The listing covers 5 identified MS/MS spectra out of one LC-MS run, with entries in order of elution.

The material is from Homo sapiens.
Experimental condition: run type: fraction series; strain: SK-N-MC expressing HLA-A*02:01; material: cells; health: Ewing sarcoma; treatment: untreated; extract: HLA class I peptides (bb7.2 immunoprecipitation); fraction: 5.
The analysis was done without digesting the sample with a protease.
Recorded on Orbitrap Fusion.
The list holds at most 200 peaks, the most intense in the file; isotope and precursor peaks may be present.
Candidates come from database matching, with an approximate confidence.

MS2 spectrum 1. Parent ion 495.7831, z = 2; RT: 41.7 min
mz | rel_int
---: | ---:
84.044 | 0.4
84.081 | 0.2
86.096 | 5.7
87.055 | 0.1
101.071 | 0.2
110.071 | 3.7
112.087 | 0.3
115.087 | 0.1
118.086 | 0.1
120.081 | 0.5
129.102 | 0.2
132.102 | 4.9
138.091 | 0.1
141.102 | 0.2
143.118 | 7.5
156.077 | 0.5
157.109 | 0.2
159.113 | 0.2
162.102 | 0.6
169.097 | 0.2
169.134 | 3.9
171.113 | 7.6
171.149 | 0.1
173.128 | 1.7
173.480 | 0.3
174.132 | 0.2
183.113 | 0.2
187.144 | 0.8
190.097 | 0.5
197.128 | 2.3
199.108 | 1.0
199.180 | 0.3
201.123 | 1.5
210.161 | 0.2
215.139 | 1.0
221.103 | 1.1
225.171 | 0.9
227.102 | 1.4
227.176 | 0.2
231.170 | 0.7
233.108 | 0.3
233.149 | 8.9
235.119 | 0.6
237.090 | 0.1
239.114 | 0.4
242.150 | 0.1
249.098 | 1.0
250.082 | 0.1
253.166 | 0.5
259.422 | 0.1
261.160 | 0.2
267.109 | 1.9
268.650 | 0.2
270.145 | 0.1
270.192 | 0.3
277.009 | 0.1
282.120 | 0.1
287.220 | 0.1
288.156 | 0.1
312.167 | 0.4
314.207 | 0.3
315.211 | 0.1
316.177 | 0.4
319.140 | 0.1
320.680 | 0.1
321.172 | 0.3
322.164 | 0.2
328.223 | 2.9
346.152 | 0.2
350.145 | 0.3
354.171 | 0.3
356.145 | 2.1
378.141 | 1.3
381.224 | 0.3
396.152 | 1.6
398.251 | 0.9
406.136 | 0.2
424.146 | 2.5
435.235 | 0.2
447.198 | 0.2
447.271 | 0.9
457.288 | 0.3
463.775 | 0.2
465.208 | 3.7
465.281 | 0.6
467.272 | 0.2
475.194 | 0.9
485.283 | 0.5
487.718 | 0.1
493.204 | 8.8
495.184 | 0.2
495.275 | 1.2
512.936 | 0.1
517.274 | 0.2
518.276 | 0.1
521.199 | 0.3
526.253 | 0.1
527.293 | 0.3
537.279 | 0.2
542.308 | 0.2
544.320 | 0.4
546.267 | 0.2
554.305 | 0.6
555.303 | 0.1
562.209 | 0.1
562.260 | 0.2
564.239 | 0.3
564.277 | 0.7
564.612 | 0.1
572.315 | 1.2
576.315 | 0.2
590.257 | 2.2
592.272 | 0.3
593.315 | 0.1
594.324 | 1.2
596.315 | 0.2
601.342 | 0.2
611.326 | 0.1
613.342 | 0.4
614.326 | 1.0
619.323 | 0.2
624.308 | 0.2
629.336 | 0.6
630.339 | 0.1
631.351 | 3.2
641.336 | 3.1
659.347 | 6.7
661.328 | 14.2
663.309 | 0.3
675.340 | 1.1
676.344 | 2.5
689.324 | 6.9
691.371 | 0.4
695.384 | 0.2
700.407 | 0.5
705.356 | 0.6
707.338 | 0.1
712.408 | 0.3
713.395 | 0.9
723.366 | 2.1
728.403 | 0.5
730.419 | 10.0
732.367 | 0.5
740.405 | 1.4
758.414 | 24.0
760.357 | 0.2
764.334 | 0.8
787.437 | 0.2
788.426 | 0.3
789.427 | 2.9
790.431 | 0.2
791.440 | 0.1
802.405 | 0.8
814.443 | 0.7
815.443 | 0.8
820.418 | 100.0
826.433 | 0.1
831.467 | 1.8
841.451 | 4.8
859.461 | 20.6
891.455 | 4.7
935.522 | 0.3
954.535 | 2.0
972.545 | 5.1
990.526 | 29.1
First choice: RLQSSSVTL
Probability: 0.99
Next best: none
Modifications: none
Calculated monoisotopic mass: 989.5506 Da
Error: +1.1 ppm
Neutral mass: 989.552 Da
Explained peaks: 84.044 (immonium Q-NH3) | 86.096 (immonium L/I) | 101.071 (immonium Q) | 112.087 (immonium R-NH3) | 132.102 (y1) | 215.139 (y2-H2O) | 233.149 (y2) | 253.166 (b2-NH3) | 270.145 (internal SVT-H2O) | 270.192 (b2) | 288.156 (internal SVT) | 314.207 (y3-H2O) | 315.211 (y3-H2O isotope) | 321.172 (b6-H2O++) | 381.224 (b3-NH3) | 398.251 (b3) | 457.288 (a4) | 467.272 (b4-H2O) | 485.283 (b4) | 544.320 (a5) | 554.305 (b5-H2O) | 555.303 (b5-H2O isotope) | 572.315 (b5) | 593.315 (y6) | 631.351 (a6) | 641.336 (b6-H2O) | 659.347 (b6) | 730.419 (a7) | 740.405 (b7-H2O) | 758.414 (b7) | 831.467 (a8) | 841.451 (b8-H2O) | 859.461 (b8)
Apparently also in the isolation window: VAPEEHPVL, charge 2, m/z 495.77; its peaks: 171.113 (b2) | 231.170 (y2) | 328.223 (y3) | 465.281 (y4) | 526.253 (b5) | 594.324 (y5) | 663.309 (b6) | 723.366 (y6) | 760.357 (b7) | 820.418 (y7) | 891.455 (y8)

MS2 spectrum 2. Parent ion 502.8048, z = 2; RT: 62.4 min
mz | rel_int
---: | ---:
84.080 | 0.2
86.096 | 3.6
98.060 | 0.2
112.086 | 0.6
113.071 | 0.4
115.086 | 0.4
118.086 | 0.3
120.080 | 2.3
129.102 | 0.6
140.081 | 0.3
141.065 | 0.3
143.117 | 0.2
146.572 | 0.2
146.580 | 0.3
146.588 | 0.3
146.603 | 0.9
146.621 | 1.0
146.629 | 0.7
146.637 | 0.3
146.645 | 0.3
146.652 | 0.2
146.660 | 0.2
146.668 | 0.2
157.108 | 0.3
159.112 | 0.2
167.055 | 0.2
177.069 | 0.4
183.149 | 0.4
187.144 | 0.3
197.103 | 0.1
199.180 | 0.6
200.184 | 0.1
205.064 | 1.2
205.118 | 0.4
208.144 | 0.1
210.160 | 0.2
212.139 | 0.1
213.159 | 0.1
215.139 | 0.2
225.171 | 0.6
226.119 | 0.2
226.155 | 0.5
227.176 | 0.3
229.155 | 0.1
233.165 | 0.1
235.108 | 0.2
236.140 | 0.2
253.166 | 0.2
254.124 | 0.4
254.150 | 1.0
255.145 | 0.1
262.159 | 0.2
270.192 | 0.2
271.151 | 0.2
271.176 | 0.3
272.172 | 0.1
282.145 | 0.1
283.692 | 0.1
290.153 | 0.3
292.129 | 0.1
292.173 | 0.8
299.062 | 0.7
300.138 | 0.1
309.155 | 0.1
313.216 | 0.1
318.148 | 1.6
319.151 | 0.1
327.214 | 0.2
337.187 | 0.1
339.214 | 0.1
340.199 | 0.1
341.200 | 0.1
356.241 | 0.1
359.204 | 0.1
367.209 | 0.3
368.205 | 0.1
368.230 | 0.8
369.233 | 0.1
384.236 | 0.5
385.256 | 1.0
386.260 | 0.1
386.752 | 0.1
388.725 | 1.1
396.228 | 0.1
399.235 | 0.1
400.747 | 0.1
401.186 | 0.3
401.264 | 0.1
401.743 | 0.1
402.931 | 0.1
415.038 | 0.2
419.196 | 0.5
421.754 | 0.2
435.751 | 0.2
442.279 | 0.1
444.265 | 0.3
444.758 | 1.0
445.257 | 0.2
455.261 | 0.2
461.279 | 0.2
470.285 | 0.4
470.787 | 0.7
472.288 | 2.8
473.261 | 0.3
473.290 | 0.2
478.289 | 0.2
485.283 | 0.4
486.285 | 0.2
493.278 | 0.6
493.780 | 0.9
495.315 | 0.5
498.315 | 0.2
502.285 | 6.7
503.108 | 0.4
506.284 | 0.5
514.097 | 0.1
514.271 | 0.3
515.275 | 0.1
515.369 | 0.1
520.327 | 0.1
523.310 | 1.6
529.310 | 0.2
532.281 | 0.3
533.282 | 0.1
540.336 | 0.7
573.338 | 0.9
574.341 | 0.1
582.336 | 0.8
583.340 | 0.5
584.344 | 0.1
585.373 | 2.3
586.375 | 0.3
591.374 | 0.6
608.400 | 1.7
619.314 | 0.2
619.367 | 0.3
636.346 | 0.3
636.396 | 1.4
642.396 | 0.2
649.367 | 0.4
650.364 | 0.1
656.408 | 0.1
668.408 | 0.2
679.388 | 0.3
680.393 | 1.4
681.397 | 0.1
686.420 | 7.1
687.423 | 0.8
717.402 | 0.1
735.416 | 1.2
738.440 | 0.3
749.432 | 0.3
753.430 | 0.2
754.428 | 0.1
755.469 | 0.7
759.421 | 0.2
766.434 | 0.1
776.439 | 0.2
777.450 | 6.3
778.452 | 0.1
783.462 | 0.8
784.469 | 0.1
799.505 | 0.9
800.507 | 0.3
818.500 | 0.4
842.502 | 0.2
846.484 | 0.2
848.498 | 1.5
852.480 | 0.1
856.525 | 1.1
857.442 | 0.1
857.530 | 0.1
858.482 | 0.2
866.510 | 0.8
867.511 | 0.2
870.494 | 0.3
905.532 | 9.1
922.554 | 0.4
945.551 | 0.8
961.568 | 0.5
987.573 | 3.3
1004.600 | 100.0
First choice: RLGGRLFSV
Probability: 0.90
Next best: none
Modifications: none
Calculated monoisotopic mass: 1003.5927 Da
Error: +2.3 ppm
Neutral mass: 1003.595 Da
Explained peaks: 86.096 (immonium L/I) | 112.086 (immonium R-NH3) | 118.086 (y1) | 120.080 (immonium F) | 205.118 (y2) | 253.166 (b2-NH3) | 262.159 (b5-NH3++) | 270.192 (b2) | 327.214 (b3) | 356.241 (a4) | 359.204 (y7-H2O++) | 367.209 (b4-NH3) | 368.205 (y7++) | 384.236 (b4) | 400.747 (b7++) | 435.751 (b8-NH3++) | 444.265 (b8++) | 523.310 (b5-NH3) | 540.336 (b5) | 636.396 (b6-NH3) | 717.402 (y7-H2O) | 735.416 (y7) | 783.462 (b7-NH3) | 784.469 (b7-NH3 isotope) | 848.498 (y8) | 870.494 (b8-NH3) | 1004.600 (precursor)

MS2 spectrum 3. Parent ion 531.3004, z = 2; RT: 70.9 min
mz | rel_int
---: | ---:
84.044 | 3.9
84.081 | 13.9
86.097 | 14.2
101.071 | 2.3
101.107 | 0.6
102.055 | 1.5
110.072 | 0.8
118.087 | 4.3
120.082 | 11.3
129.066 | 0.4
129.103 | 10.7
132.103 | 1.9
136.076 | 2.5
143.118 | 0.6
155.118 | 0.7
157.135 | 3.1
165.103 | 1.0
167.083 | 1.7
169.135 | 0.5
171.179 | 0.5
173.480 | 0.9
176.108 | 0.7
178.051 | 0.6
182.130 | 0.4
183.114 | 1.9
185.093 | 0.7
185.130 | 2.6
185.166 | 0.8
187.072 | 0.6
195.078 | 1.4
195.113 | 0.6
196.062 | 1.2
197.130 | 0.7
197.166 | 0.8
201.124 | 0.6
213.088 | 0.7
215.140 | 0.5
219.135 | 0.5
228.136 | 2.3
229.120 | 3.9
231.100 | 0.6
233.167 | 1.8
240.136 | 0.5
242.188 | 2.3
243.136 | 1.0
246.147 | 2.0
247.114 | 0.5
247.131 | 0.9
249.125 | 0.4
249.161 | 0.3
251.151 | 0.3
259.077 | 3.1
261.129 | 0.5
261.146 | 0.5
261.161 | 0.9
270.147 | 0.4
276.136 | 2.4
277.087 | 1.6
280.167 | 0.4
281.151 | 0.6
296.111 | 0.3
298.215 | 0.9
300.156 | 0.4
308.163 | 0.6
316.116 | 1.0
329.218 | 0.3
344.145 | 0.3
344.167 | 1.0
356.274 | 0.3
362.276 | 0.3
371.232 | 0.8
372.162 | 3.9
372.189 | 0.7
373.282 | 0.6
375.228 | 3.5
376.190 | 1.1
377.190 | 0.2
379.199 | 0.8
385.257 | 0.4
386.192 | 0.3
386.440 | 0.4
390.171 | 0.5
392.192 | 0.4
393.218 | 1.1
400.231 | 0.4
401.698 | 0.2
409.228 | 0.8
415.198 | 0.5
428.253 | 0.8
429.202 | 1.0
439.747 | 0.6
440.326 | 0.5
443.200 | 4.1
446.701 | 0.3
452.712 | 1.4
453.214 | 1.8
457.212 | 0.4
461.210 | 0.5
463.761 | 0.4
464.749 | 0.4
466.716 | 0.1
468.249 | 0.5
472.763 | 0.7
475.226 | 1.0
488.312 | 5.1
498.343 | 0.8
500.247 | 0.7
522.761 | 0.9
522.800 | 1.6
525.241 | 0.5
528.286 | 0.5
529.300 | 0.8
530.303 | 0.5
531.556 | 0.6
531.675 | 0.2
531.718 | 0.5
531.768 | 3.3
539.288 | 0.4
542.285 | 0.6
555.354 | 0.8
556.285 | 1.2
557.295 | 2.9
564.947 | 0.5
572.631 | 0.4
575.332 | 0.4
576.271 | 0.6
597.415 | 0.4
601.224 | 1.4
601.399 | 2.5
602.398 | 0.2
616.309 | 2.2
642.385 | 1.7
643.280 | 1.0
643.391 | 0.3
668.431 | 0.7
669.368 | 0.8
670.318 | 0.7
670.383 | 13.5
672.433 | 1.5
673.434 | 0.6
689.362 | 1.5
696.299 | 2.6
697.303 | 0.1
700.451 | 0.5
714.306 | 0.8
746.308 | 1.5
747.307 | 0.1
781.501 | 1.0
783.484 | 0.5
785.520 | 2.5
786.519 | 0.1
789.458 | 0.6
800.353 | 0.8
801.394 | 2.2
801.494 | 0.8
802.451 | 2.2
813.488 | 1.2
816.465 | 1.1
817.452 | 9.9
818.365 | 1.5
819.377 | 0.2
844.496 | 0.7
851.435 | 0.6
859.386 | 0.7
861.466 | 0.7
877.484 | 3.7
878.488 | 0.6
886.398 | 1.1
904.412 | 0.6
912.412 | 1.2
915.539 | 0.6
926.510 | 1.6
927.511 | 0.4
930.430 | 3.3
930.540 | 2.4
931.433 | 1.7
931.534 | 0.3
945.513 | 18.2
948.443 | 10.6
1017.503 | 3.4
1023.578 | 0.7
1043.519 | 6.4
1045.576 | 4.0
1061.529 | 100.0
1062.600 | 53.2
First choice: EM(ox)LAILKEV
Probability: 0.90
Next best: none
Modifications: oxidation on M2
Calculated monoisotopic mass: 1060.5838 Da
Error: +2.3 ppm
Neutral mass: 1060.586 Da
Explained peaks: 84.044 (immonium E-H2O) | 84.081 (immonium K-NH3) | 86.097 (immonium L/I) | 101.107 (immonium K) | 102.055 (a1) | 118.087 (y1) | 213.088 (b2-CH4SO) | 229.120 (y2-H2O) | 247.131 (y2) | 259.077 (b2-H2O) | 277.087 (b2) | 372.162 (b3-H2O) | 375.228 (y3) | 390.171 (b3) | 443.200 (b4-H2O) | 461.210 (b4) | 463.761 (b8-H2O++) | 472.763 (b8++) | 488.312 (y4) | 556.285 (b5-H2O) | 601.399 (y5) | 602.398 (y5 isotope) | 669.368 (b6-H2O) | 672.433 (y6) | 673.434 (y6 isotope) | 785.520 (y7) | 786.519 (y7 isotope) | 915.539 (y8-NH3) | 926.510 (b8-H2O) | 927.511 (b8-H2O isotope)

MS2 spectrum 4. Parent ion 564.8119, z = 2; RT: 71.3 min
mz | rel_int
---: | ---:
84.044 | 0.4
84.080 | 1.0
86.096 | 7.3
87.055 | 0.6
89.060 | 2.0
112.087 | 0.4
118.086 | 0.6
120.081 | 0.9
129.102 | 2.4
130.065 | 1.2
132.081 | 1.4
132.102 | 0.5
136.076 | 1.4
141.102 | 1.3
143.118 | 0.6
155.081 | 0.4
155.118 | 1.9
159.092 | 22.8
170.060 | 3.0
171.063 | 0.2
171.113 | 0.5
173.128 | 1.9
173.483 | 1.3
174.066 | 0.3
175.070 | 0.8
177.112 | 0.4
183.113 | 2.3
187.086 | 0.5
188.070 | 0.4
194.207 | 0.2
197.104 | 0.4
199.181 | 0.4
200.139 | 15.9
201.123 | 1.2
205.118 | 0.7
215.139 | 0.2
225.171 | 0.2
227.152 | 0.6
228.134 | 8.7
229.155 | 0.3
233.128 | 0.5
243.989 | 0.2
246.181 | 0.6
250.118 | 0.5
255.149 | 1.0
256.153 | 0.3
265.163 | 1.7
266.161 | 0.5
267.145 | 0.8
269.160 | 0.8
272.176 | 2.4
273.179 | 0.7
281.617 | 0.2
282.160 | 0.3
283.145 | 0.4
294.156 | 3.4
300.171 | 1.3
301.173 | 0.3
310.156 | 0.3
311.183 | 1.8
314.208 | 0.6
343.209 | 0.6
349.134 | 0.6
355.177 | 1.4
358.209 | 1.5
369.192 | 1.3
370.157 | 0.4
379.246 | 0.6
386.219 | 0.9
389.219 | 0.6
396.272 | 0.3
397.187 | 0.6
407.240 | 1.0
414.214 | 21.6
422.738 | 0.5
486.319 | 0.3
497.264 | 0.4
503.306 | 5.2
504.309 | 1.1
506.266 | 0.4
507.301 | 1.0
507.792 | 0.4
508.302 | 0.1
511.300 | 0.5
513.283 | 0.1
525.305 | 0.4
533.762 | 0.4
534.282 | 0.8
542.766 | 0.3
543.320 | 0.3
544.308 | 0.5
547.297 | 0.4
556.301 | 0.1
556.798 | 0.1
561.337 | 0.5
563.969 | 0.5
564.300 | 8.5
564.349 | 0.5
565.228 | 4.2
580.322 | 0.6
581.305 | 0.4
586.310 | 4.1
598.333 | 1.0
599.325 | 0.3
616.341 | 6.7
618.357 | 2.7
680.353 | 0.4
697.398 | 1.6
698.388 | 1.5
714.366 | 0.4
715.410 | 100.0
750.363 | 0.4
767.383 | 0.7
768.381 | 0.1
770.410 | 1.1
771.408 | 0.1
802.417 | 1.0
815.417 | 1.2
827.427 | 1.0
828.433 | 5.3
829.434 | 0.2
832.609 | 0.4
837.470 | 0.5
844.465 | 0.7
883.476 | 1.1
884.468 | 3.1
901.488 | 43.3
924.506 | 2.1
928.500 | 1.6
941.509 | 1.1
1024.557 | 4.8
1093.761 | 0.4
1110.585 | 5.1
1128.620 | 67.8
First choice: NLWPGRLSSV
Probability: 0.90
Next best: none
Modifications: none
Calculated monoisotopic mass: 1127.6087 Da
Error: +0.4 ppm
Neutral mass: 1127.609 Da
Explained peaks: 86.096 (immonium L/I) | 87.055 (a1) | 112.087 (immonium R-NH3) | 118.086 (y1) | 155.081 (internal PG) | 159.092 (immonium W) | 173.128 (internal LS-CO) | 175.070 (internal SS) | 183.113 (internal LS-H2O) | 200.139 (a2) | 201.123 (internal LS) | 205.118 (y2) | 228.134 (b2) | 272.176 (internal LW-CO) | 273.179 (internal LW-CO isotope) | 300.171 (internal LW) | 301.173 (internal LW isotope) | 311.183 (internal PGR) | 358.209 (y7++) | 386.219 (a3) | 397.187 (b3-NH3) | 414.214 (b3) | 497.264 (b9-H2O++) | 507.792 (y9++) | 511.300 (internal PGRLS) | 543.320 (y5-H2O) | 544.308 (y5-NH3) | 556.301 (precursor-NH3++) | 561.337 (y5) | 598.333 (internal PGRLSS) | 618.357 (y6) | 697.398 (y7-H2O) | 698.388 (y7-NH3) | 715.410 (y7) | 837.470 (b7) | 883.476 (y8-H2O) | 884.468 (y8-NH3) | 901.488 (y8) | 924.506 (b8) | 1128.620 (precursor)

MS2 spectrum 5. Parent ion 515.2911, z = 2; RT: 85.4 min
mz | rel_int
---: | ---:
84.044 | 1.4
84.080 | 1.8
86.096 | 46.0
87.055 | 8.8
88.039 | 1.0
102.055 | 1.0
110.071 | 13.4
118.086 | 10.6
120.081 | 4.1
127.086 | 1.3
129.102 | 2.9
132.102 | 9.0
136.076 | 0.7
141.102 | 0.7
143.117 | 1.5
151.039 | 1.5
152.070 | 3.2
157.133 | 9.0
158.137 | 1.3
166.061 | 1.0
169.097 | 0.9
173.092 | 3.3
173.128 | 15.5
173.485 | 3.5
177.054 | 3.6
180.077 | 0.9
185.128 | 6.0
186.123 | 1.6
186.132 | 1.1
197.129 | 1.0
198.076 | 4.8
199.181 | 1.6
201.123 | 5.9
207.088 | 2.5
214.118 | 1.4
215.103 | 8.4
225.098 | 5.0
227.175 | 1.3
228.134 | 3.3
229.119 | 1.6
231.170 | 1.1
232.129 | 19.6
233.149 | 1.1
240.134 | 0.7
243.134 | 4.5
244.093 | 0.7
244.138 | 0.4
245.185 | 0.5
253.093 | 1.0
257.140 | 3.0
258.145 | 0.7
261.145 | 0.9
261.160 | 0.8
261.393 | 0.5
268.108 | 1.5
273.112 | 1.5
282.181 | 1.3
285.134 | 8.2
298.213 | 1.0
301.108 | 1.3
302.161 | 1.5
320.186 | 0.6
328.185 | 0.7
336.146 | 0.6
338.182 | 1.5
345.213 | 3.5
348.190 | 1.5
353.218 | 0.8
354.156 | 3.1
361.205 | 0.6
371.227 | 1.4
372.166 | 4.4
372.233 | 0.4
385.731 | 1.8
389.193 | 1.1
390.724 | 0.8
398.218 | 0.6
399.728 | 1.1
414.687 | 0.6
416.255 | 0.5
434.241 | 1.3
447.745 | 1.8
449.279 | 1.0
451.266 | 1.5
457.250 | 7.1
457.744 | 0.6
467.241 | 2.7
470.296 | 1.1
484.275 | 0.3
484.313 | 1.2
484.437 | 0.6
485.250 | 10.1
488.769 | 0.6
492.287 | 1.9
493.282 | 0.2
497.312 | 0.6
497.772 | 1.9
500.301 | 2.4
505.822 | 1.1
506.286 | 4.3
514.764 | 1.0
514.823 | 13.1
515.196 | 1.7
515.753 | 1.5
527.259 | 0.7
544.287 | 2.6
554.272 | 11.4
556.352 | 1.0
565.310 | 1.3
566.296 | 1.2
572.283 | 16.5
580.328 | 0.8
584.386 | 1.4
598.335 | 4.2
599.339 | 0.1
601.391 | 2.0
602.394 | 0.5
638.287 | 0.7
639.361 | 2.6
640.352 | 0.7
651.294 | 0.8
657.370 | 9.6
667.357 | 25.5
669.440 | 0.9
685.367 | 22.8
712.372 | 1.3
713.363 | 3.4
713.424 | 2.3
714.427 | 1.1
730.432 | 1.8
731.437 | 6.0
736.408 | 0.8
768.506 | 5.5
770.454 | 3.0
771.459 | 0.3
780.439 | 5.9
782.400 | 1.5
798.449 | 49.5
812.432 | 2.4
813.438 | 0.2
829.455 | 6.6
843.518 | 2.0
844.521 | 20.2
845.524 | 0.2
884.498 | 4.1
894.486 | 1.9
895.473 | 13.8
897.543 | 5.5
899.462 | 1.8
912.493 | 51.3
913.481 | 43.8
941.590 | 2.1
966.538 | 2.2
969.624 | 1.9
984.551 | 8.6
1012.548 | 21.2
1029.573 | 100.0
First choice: SLFHSILNV
Probability: 0.99
Next best: none
Modifications: none
Calculated monoisotopic mass: 1028.5655 Da
Error: +2.1 ppm
Neutral mass: 1028.568 Da
Explained peaks: 86.096 (immonium L/I) | 87.055 (immonium N) | 110.071 (immonium H) | 118.086 (y1) | 120.081 (immonium F) | 173.128 (a2) | 199.181 (internal IL-CO) | 201.123 (b2) | 207.088 (internal HS-H2O) | 214.118 (y2-H2O) | 215.103 (y2-NH3) | 225.098 (internal HS) | 227.175 (internal IL) | 228.134 (internal LN) | 232.129 (y2) | 257.140 (internal FH-CO) | 258.145 (internal FH-CO isotope) | 261.160 (internal LF) | 285.134 (internal FH) | 328.185 (y3-NH3) | 338.182 (internal HSI) | 345.213 (y3) | 348.190 (b3) | 354.156 (internal FHS-H2O) | 372.166 (internal FHS) | 390.724 (b7-H2O++) | 398.218 (internal LFH) | 399.728 (b7++) | 447.745 (b8-H2O++) | 451.266 (internal HSIL) | 467.241 (b4-H2O) | 485.250 (b4) | 506.286 (precursor-H2O++) | 544.287 (a5) | 554.272 (b5-H2O) | 572.283 (b5) | 657.370 (a6) | 667.357 (b6-H2O) | 685.367 (b6) | 770.454 (a7) | 771.459 (a7 isotope) | 780.439 (b7-H2O) | 798.449 (b7) | 812.432 (y7-NH3) | 813.438 (y7-NH3 isotope) | 829.455 (y7) | 884.498 (a8) | 894.486 (b8-H2O) | 895.473 (b8-NH3) | 912.493 (b8) | 1029.573 (precursor)
Apparently also in the isolation window: ALIEKLVEL, charge 2, m/z 514.32; its peaks: 132.102 (y1) | 185.128 (b2) | 261.145 (y2) | 298.213 (b3) | 601.391 (y5) | 730.432 (y6) | 843.518 (y7)